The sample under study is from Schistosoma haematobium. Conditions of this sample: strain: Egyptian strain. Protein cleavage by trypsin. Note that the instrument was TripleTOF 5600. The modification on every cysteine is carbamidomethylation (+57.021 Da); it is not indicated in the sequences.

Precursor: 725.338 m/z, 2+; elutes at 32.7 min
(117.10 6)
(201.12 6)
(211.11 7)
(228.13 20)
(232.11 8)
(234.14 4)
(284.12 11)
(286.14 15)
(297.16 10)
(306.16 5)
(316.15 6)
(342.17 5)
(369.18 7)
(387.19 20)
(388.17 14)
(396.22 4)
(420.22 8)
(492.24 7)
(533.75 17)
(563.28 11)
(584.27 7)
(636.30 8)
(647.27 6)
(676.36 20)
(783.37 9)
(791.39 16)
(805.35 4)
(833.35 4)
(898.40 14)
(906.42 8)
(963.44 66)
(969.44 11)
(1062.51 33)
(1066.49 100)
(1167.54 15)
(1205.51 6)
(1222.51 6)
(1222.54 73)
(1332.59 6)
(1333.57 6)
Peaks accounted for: 306.16 y2, 492.24 y3, 563.28 y4, 676.36 y5, 791.39 y6, 906.42 y7, 963.44 y8, 1062.51 y9, 1222.54 y10, 228.13 b2, 388.17 b3, 1205.51 y10-NH3, 1332.59 y11-H2O, 1333.57 y11-NH3, 211.11 b2-NH3
Likeliest peptide: VQCVGDDIAWMR - 99%
Mods: only the fixed ones
Calculated monoisotopic mass: 1448.6541 Da
Share of listed intensity explained: 49%
Bonds covered: 9 of 11
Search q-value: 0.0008
Source protein: phosphoenolpyruvate carboxykinase (GTP) (PCK1, A0A095BVS7)
Precursor neutral mass: 1448.661 Da
Order taken from the database: V1-Q2, M11-R12